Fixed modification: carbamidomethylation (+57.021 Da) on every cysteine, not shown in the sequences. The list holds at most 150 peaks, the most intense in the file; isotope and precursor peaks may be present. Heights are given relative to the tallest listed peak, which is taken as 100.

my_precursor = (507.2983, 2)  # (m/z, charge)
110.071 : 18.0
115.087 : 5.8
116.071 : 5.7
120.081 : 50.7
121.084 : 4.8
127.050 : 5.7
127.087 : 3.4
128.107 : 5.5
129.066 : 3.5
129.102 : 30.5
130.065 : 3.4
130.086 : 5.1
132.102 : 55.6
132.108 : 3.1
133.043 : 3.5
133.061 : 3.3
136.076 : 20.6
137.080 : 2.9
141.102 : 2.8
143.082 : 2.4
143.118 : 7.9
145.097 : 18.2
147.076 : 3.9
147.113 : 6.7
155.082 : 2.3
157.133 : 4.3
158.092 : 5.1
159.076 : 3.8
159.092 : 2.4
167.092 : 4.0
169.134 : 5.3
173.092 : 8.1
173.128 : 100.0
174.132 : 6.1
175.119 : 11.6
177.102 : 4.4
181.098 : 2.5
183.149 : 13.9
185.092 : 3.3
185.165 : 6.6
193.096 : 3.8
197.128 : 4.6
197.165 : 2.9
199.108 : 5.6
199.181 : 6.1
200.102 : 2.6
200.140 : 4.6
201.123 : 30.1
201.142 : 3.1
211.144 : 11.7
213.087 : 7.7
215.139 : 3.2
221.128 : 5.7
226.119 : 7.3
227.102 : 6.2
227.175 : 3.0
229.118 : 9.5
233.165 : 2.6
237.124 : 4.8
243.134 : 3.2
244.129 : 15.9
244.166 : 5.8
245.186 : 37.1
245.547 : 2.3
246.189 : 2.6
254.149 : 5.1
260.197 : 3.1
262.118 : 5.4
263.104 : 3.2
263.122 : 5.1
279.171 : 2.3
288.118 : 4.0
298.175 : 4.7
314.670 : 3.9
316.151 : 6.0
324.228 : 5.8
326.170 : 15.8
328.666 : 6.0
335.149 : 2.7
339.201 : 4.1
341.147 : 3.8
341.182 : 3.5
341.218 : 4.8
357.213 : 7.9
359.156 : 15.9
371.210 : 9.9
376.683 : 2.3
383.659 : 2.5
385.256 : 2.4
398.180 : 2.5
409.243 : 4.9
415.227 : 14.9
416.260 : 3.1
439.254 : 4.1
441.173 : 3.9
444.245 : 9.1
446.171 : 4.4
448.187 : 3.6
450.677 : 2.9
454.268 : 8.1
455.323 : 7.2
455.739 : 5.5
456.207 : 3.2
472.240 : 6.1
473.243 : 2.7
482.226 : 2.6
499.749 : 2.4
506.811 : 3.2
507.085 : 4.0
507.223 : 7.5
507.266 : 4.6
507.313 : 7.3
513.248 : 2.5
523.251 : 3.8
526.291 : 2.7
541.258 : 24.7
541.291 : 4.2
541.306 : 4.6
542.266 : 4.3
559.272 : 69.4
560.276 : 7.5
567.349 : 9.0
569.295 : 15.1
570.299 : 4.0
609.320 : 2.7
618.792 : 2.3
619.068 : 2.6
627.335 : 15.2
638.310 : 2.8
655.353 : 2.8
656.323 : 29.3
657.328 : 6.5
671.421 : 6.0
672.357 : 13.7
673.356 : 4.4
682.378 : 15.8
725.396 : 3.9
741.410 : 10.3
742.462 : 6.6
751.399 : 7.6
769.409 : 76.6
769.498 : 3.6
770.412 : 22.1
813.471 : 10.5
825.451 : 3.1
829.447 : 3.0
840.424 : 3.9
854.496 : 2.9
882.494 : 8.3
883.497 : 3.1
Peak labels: y1 = 132.102 | y2 = 245.186 | y4 = 455.323 | y7 = 813.471 | b2 = 201.123 | b3 = 316.151 | b4 = 444.245 | b5 = 559.272 | b6 = 656.323 | b6++ = 328.666 | b7 = 769.409 | b8 = 882.494 | y2-H2O = 227.175 | b5-H2O = 541.258 | b6-H2O = 638.310 | b7-H2O = 751.399 | a2 = 173.128 | a7 = 741.410 | a8 = 854.496 | int. PL-CO = 183.149 | int. DP-CO = 185.092 | int. PL = 211.144 | int. DP = 213.087 | int. LD = 229.118 | int. DK = 244.129 | int. PLL = 324.228 | int. DPL = 326.170 | int. KDP = 341.182 | int. LDK = 357.213 | int. DKD = 359.156 | int. DPLL = 439.254 | int. KDPL = 454.268 | int. DKDP = 456.207 | int. LDKD = 472.240 | a2 iso1 = 174.132 | y2 iso1 = 246.189 | int. LDKD iso1 = 473.243 | b5 iso1 = 560.276 | b6 iso1 = 657.328 | b7 iso1 = 770.412 | b8 iso1 = 883.497
Candidate peptides:
- SLDKDPLLL - 0.99
PTMs: none; Molecular formula: C46H80N10O15; Explained intensity: 52%; Bond coverage: 7 of 8; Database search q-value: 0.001; Measured neutral mass: 1012.582 Da; Specificity: one end was not made by the enzyme; Residues whose order the peaks leave open: S1-L2

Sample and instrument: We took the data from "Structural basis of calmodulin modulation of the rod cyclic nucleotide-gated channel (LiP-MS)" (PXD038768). The sample was sourced from Bos taurus. Rod outer segments in LiP buffer, calmodulin titration, 5 min proteinase K or water, boiled, deoxycholate, TCEP/iodoacetamide, trypsin/Lys-C, C18 cleanup; Easy-nLC 1200 C18 120 min gradient, Orbitrap Exploris 480, 41-window DIA; pooled DDA for library. The peptides result from digestion with trypsin. Spectra were acquired by HCD fragmentation; the instrument was Orbitrap Exploris 480.